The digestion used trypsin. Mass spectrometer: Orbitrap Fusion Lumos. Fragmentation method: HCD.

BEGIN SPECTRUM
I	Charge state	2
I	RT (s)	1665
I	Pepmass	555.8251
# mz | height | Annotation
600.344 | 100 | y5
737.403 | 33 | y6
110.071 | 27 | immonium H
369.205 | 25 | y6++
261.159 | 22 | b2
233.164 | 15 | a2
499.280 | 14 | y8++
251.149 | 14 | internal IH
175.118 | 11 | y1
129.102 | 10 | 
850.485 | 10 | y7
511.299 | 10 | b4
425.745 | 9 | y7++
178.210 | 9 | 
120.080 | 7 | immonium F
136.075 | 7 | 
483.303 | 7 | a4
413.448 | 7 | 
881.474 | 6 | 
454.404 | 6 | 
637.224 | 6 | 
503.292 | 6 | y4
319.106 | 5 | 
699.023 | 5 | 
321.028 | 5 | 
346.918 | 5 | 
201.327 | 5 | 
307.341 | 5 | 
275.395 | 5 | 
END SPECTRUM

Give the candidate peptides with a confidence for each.
LFIHPNTLR
Estimated probability: 0.99
Lower-ranked matches: -